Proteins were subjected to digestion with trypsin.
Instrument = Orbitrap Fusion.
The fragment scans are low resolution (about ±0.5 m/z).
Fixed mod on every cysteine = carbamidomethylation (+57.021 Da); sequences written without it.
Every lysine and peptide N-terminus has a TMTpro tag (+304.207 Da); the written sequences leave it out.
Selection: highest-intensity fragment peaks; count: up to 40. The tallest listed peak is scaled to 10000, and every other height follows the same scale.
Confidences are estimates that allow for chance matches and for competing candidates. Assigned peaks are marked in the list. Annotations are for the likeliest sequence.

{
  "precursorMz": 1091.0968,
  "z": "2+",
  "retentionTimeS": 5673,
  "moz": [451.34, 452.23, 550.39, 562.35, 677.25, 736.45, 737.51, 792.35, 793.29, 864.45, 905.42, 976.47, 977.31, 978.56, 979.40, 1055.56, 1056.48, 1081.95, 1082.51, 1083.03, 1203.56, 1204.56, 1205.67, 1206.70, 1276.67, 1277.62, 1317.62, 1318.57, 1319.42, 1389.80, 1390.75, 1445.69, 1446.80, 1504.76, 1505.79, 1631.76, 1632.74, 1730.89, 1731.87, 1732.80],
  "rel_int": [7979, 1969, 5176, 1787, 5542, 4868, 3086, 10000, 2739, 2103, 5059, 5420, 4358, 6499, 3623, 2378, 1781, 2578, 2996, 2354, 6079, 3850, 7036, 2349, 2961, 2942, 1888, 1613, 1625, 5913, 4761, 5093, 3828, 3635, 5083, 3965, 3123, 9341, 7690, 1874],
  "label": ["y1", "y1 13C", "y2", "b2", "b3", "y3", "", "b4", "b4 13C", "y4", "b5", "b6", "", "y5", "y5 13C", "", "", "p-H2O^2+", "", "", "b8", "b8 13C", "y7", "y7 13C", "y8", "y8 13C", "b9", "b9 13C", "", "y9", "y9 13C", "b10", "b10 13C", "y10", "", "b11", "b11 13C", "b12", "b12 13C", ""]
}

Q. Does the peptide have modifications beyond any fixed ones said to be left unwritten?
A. No, nothing to report.

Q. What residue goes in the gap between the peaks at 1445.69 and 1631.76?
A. Here the gap is 186.07, a match for tryptophan (W) with its residue mass of 186.08.

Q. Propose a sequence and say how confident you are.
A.
- QEDDLANINQWVK - 99%

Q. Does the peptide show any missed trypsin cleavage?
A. No site was missed.

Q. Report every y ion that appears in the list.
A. y1, y2, y3, y4, y5, y7, y8, y9 and y10.

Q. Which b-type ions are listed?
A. b2, b3, b4, b5, b6, b8, b9, b10, b11 and b12.

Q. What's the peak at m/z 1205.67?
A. Identity of m/z 1205.67: y7 - the last 7 residues (NINQWVK), charge 1+.